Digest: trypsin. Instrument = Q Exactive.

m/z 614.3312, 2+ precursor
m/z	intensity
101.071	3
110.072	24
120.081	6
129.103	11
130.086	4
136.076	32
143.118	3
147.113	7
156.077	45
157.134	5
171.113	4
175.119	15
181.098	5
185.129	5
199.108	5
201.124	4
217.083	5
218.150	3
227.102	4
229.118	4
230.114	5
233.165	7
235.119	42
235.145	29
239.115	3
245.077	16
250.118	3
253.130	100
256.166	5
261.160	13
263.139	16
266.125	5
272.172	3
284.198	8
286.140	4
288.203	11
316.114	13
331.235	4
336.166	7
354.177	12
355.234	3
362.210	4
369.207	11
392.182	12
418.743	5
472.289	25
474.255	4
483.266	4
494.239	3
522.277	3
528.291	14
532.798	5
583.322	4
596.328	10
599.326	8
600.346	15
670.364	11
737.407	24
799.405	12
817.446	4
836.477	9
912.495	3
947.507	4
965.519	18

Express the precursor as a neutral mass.
Applying (m/z − 1.00728) × 2 yields 1226.648 Da.

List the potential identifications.
YVEVHQPLSR
Posterior probability: 0.99

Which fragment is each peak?
immonium Y 136.076 | a2 235.145 | y4 472.289 | immonium H 110.072 | y6 737.407 | y8 965.519 | b2 263.139 | y1 175.119 | y5 600.346 | b3 392.182 | y6++ 369.207 | y7 836.477 | y9++ 532.798 | y7++ 418.743 | y8++ 483.266 | y8-H2O++ 474.255 | y8-H2O 947.507 | y5-NH3 583.322 | immonium Q 101.071 | int. EVHQ 494.239

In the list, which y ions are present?
y1, y4, y5, y6, y7, y8 and y9.

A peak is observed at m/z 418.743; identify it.
The peak at m/z 418.743 is assigned to y7++, which represents the last 7 residues (VHQPLSR), charge 2+.

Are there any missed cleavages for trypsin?
The peptide contains none.